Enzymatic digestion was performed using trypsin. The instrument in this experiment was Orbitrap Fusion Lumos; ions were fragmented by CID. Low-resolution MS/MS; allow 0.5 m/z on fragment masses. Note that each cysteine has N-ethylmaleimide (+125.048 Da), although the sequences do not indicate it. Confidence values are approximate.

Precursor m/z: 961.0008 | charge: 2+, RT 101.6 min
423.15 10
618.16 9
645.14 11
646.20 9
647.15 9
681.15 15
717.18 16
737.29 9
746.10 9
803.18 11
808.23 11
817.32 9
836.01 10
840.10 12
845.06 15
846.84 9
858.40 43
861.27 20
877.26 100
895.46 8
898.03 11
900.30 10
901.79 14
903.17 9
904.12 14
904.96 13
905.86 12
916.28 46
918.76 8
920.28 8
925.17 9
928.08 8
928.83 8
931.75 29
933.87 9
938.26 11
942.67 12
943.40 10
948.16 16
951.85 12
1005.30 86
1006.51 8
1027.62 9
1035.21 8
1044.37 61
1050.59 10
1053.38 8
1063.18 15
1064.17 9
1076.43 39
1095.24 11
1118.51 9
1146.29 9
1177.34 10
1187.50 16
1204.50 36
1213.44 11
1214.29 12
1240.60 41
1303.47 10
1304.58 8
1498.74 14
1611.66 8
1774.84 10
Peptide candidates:
  VLEEFVQAGAPEDILYK 99%
Mods: none; Chemical formula: C89H137N19O28; Matched intensity: 43%; Backbone bonds with an ion: 8 of 16; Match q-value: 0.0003
Annotated peaks: 423.15: y3, 618.16: b5, 717.18: b6, 817.32: a7, 877.26: y7, 916.28: b8, 951.85: p-H2O^2, 1005.30: y9, 1044.37: b10, 1076.43: y10, 1204.50: y11, 1303.47: y12, 1304.58: y12 isotope, 1611.66: b15, 1774.84: b16